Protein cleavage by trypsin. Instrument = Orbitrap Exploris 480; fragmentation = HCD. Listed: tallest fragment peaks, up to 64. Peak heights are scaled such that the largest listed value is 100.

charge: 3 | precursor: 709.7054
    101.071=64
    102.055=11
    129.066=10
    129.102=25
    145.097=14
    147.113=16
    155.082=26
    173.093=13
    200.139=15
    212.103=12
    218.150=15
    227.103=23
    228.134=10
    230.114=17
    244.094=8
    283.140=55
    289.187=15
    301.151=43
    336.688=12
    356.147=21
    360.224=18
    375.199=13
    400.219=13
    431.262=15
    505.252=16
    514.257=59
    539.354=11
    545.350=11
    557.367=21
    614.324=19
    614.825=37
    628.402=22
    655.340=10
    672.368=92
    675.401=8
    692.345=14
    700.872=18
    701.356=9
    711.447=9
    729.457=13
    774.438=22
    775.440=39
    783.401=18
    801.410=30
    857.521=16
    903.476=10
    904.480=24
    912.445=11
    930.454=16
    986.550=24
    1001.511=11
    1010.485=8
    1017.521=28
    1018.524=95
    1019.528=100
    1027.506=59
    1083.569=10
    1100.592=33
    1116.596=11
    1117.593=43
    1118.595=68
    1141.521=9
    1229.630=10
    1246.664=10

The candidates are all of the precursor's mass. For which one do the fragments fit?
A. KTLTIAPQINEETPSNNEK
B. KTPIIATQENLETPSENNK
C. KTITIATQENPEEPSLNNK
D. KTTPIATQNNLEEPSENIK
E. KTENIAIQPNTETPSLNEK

C. The number of matched b and y ions is 3 for A, 2 for B, 13 for C, 1 for D and 2 for E.

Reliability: 99%
Peak identities: 101.071 -> immonium Q, 102.055 -> immonium E, 129.102 -> y1-H2O, 147.113 -> y1, 336.688 -> y6(2+), 356.147 -> internal PEE, 375.199 -> y3, 505.252 -> y9-H2O(2+), 514.257 -> y9(2+), 539.354 -> b5-H2O, 557.367 -> b5, 628.402 -> b6, 655.340 -> y6-NH3, 672.368 -> y6, 711.447 -> b7-H2O, 729.457 -> b7, 783.401 -> y7-H2O, 801.410 -> y7, 912.445 -> y8-H2O, 930.454 -> y8, 986.550 -> b9, 1010.485 -> y9-NH3, 1027.506 -> y9, 1083.569 -> b10-NH3, 1100.592 -> b10
Probably mixed in: ATQVNETELAAAAK (2+), giving 173.093 -> b2, 218.150 -> y2, 289.187 -> y3, 301.151 -> b3, 360.224 -> y4, 400.219 -> b4, 431.262 -> y5, 774.438 -> y8, 903.476 -> y9, 1017.521 -> y10, 1116.596 -> y11